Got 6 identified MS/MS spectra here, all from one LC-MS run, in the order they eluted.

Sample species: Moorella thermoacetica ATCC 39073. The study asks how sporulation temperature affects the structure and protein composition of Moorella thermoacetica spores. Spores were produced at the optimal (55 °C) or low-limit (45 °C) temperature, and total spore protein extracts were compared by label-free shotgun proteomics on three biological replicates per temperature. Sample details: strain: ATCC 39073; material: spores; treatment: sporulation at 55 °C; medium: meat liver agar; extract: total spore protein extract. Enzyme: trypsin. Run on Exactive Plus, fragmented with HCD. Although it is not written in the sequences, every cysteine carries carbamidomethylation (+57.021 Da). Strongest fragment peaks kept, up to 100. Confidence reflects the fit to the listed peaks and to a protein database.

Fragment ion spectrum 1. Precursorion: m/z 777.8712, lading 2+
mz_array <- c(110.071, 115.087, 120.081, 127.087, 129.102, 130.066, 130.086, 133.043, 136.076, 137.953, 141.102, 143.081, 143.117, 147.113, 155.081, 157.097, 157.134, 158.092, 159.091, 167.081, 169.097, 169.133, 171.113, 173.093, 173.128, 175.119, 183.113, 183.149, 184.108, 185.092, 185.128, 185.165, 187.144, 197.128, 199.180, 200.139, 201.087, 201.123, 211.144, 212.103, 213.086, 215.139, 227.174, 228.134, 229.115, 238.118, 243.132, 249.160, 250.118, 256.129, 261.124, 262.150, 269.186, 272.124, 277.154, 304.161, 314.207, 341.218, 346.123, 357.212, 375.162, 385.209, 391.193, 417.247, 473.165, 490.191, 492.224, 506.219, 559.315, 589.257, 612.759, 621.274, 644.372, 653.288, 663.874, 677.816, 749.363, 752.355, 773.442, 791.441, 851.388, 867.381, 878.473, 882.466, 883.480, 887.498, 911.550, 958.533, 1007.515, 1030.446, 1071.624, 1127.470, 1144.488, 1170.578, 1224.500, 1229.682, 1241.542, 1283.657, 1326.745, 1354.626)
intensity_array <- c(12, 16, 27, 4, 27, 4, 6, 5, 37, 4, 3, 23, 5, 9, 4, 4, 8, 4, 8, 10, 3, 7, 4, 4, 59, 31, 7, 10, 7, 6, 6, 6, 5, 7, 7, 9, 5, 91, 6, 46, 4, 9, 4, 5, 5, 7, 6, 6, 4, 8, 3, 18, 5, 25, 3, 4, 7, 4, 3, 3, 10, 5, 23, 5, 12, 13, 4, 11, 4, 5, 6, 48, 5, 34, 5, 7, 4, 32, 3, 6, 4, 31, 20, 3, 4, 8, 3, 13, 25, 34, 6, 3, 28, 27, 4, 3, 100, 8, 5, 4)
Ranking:
1) SLLPNYDVFDESR: strong
Calculated mass: 1553.7362 Da; Cleavages seen: 11 of 12; Measured neutral mass: 1553.728 Da
Marked peaks:
1241.54 y10
201.12 b2
173.13 a2
621.27 y10^2
212.10 internal-PN
136.08 immonium Y
1030.45 y8
653.29 y5
752.36 y6
175.12 y1
867.38 y7
1144.49 y9
120.08 immonium F
391.19 y3
262.15 y2
490.19 internal-PNYD
506.22 y4
183.15 internal-LP-CO
677.82 y11^2
184.11 internal-PN-CO
314.21 b3
183.11 b2-H2O
199.18 internal-LL-CO
211.14 internal-LP
612.76 y10-NH3^2
589.26 internal-PNYDV
158.09 y1-NH3
227.17 internal-LL
1354.63 y11
1127.47 y9-NH3

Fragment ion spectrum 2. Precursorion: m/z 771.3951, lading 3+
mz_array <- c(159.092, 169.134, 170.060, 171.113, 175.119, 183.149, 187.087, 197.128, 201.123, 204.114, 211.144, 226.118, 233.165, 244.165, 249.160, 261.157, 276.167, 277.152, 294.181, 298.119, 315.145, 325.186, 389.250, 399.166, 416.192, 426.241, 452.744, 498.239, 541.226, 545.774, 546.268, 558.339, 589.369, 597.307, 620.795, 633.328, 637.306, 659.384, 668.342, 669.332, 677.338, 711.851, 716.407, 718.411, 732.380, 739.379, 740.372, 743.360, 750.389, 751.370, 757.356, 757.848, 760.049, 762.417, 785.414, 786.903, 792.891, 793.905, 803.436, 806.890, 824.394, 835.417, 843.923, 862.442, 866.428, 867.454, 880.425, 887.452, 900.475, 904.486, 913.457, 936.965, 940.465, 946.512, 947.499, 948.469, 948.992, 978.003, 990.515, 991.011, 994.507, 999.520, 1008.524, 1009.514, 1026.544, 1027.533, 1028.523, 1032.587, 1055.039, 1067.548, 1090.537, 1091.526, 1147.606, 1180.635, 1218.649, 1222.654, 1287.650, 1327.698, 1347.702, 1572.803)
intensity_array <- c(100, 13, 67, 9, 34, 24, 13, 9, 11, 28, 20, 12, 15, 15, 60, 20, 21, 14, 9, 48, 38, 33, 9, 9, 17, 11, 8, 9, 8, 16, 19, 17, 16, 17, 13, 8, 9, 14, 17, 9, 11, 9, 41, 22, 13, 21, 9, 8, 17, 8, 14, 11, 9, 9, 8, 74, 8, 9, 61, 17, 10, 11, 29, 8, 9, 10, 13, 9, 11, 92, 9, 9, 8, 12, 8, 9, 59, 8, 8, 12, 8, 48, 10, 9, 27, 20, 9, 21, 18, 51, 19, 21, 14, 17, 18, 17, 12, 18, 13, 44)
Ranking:
1) WQTPLNPQEADKWETVITR: very strong
Calculated mass: 2311.1597 Da; Cleavages seen: 15 of 18; Measured neutral mass: 2311.163 Da
Marked peaks:
159.09 immonium W
904.49 y7
786.90 y13^2
948.99 y16^2
999.52 y17^2
298.12 b2-NH3
1572.80 y13
315.15 b2
175.12 y1
325.19 internal-PLN
843.92 y14^2
183.15 internal-PL-CO
718.41 y6
276.17 y2
1032.59 y8
211.14 internal-PL
1055.04 y18-NH3^2
1218.65 y10
416.19 b3
589.37 y5
1147.61 y9
1347.70 y11
991.01 y17-NH3^2
226.12 internal-PQ
201.12 internal-TV
900.48 y15^2
835.42 y14-NH3^2
740.37 b6
389.25 y3
399.17 b3-NH3
887.45 y7-NH3
948.47 b8-NH3
541.23 internal-PQEAD
990.52 y17-H2O^2
452.74 y7^2

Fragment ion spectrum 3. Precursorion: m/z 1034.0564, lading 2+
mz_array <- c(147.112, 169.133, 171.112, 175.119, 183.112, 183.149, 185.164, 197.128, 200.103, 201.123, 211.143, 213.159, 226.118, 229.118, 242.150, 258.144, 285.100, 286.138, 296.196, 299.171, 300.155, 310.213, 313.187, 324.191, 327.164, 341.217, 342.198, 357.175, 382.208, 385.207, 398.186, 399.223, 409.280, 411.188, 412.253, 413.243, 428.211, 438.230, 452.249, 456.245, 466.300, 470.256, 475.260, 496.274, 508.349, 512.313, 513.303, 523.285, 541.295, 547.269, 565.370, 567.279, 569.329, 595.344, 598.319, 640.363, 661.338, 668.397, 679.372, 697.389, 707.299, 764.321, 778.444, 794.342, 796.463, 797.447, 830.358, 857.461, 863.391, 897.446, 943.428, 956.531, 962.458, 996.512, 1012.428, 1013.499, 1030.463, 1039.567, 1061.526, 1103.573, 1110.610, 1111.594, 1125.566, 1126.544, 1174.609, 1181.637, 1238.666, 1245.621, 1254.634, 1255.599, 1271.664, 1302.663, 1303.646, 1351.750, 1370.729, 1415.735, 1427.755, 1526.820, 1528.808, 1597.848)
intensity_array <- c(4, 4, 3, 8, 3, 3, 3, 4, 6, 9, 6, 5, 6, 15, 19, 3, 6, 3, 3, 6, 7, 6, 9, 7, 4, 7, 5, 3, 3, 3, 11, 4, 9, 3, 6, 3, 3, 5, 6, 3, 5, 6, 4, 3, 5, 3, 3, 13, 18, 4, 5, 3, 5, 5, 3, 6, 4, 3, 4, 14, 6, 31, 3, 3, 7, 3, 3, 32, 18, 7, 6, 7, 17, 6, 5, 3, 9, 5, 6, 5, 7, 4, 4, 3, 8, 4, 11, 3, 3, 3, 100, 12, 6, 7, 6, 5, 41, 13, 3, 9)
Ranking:
1) EVLQAVGVPLVVVGCGDVEK: very strong
Calculated mass: 2066.1082 Da; Cleavages seen: 15 of 19; Measured neutral mass: 2066.098 Da
Marked peaks:
1271.66 y12
1427.76 y14
764.32 y7
242.15 internal-LQ
541.30 b5
863.39 y8
962.46 y9
229.12 b2
697.39 b7
523.29 b5-H2O
1526.82 y15
313.19 internal-LQA
1597.85 y16
201.12 a2
409.28 internal-VPLV
1174.61 y11
324.19 b3-H2O
341.22 internal-VLQ
707.30 y6
412.25 internal-VLQA
470.26 b4
452.25 b4-H2O
1370.73 y13
310.21 internal-VPL
1061.53 y10
299.17 internal-QAV
211.14 internal-PL
640.36 b6
200.10 internal-QA
565.37 internal-PLVVVG
508.35 internal-PLVVV
213.16 internal-VL
342.20 b3
679.37 b7-H2O
547.27 y5
197.13 internal-VP
169.13 internal-VP-CO
147.11 y1
171.11 internal-AV
258.14 y2-H2O
513.30 a5
183.15 internal-PL-CO
1254.63 y12-NH3
185.16 internal-VL-CO
778.44 b8-H2O
Likely co-fragmented peptide: M(ox)HIPDGYLSPQTCAVLGAAM(ox)VPVWGTAAR, 3+, precursor 1034.51. Ions: y1 175.12, b2 285.10, b3 398.19, y5 475.26, y6 661.34, y8 857.46, b8 943.43, y9 956.53, b9 1030.46, y13 1302.66, y14 1415.74

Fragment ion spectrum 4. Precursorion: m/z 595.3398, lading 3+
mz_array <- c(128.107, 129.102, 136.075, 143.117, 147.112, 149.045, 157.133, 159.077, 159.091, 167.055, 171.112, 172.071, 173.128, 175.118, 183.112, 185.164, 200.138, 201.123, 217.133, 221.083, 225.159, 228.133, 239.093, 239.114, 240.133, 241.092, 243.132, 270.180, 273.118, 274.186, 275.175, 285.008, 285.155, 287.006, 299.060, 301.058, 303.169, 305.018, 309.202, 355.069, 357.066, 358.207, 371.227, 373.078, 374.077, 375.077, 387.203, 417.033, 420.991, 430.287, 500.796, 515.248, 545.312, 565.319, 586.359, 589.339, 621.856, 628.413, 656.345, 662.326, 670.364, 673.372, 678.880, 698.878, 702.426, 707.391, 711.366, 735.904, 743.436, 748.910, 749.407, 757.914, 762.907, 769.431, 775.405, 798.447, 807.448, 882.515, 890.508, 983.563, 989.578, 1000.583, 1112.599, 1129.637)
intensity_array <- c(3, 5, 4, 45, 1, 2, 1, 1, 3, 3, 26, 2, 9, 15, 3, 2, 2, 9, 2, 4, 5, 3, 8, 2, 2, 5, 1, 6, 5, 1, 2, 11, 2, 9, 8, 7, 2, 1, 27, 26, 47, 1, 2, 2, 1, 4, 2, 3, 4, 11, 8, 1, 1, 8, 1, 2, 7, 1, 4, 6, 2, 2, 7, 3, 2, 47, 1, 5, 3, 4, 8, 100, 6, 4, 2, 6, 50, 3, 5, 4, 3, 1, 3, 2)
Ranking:
1) GLVTGNLETLLQDVRR: very strong
Calculated mass: 1782.9952 Da; Cleavages seen: 11 of 15; Measured neutral mass: 1782.998 Da
Marked peaks:
757.91 y13^2
807.45 y14^2
707.39 y12^2
143.12 a2
171.11 b2
175.12 y1
430.29 y3
173.13 internal-VT-CO
201.12 internal-VT
749.41 y13-NH3^2
500.80 y8^2
565.32 y9^2
621.86 y10^2
678.88 y11^2
270.18 b3
798.45 y14-H2O^2
273.12 internal-TGN
983.56 y8-NH3
748.91 y13-H2O^2
769.43 y6-NH3
656.35 y5-NH3
228.13 internal-NL
698.88 y12-NH3^2
1112.60 y9-NH3
183.11 internal-VT-H2O
882.52 y7-NH3
589.34 parent-H2O^3
673.37 y5
371.23 b4
200.14 internal-NL-CO
670.36 y11-NH3^2
285.16 internal-GNL
1129.64 y9
172.07 internal-GN
159.08 internal-TG
545.31 y4
243.13 internal-LE
1000.58 y8

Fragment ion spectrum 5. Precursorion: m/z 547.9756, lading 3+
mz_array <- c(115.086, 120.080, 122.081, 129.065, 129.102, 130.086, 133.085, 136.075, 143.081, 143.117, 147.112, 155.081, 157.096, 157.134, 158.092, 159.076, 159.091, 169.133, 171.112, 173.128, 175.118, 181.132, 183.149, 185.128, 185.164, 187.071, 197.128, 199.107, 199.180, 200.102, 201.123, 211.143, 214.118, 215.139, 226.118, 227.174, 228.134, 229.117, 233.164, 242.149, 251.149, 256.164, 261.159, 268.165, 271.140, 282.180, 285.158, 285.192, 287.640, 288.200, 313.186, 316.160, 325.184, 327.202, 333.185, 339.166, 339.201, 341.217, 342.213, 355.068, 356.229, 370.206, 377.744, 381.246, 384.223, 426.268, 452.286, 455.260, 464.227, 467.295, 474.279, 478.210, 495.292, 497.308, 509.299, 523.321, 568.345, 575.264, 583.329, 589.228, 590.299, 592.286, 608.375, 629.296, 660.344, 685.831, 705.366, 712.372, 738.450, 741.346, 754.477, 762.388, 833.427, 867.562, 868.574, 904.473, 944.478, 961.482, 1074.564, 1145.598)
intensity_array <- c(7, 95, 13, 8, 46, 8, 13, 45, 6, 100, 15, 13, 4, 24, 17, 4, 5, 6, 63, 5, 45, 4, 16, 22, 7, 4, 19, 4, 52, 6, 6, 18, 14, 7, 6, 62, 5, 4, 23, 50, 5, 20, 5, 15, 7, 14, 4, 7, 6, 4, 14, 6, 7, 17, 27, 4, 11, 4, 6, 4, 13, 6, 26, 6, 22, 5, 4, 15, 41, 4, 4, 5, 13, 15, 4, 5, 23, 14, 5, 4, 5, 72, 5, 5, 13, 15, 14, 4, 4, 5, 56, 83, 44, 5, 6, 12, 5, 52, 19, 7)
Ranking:
1) GLAAALALGAAGIQMGTR: very strong
Calculated mass: 1640.9032 Da; Cleavages seen: 15 of 17; Measured neutral mass: 1640.905 Da
Marked peaks:
143.12 a2
762.39 y7
592.29 y5
171.11 b2
961.48 y10
242.15 b3
175.12 y1
833.43 y8
464.23 y4
333.19 y3
157.13 internal-LA-CO
568.35 b7
185.13 internal-LA
384.22 b5
256.16 internal-LAA
1074.56 y11
327.20 internal-LAAA
158.09 y1-NH3
497.31 b6
705.37 y6
575.26 y5-NH3
313.19 b4
214.12 internal-AAA
356.23 a5
904.47 y9
129.07 internal-GA
285.19 a4
115.09 internal-AA-CO
1145.60 y12
287.64 y5-H2O^2
316.16 y3-NH3
143.08 internal-AA
200.10 internal-GAA
370.21 internal-AGIQ
159.08 internal-GT
738.45 b9

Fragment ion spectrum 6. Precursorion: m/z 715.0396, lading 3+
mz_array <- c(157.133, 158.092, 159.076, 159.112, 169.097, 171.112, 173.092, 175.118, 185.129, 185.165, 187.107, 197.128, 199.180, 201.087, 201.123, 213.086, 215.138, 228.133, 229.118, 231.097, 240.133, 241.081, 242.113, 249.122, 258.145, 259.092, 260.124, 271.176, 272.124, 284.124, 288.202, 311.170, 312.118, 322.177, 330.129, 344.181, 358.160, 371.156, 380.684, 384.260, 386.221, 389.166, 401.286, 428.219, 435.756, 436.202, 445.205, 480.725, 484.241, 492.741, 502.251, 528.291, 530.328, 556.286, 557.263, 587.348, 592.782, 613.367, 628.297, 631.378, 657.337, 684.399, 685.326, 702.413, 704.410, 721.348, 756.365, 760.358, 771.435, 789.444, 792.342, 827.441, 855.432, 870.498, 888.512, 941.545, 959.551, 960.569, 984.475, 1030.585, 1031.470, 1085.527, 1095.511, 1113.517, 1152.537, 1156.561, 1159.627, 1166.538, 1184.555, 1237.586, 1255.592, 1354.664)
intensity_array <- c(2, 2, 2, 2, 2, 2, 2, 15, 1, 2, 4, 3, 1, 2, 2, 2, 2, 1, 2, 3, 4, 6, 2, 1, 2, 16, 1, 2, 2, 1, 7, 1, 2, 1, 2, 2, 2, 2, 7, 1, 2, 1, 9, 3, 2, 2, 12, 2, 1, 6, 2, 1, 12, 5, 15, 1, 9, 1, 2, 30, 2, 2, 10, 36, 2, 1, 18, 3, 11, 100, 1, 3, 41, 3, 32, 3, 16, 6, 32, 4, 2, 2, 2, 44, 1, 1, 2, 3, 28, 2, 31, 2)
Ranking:
1) (pyro)-QLPPHEAVEEAAVSATELLR: very strong
Calculated mass: 2142.0957 Da; Cleavages seen: 16 of 19; Measured neutral mass: 2142.097 Da
Marked peaks:
789.44 y7
1113.52 b10
855.43 b8
702.41 y6
984.48 b9
888.51 y8
1255.59 b12
631.38 y5
1184.56 b11
756.37 b7
259.09 internal-EE
959.55 y9
557.26 b10^2
175.12 y1
530.33 y4
771.44 y7-H2O
685.33 b6
401.29 y3
592.78 b11^2
288.20 y2
492.74 b9^2
241.08 internal-EE-H2O
556.29 b5
187.11 internal-VS
240.13 internal-AVS-H2O
1030.59 y10
197.13 a2
827.44 a8
870.50 y8-H2O
428.22 b8^2
231.10 internal-TE
941.55 y9-H2O
1166.54 b11-H2O
628.30 b12^2
159.11 internal-VS-CO
169.10 internal-VS-H2O
684.40 y6-H2O
158.09 y1-NH3
358.16 internal-VEE
1085.53 a10
1354.66 b13
229.12 internal-VE
171.11 internal-AV
386.22 y7-H2O^2
312.12 internal-EEA-H2O
258.15 internal-AVS
201.09 internal-EA
173.09 internal-AT
271.18 y2-NH3
330.13 internal-EEA
159.08 internal-SA
344.18 internal-TEL
201.12 internal-VE-CO
242.11 internal-SAT-H2O
657.34 a6
272.12 internal-EAA
213.09 internal-TE-H2O
1237.59 b12-H2O
435.76 y8-H2O^2
1159.63 y11
1095.51 b10-H2O
1156.56 a11
384.26 y3-NH3
528.29 a5
322.18 b3
260.12 internal-SAT
613.37 y5-H2O
389.17 internal-SATE
721.35 b14^2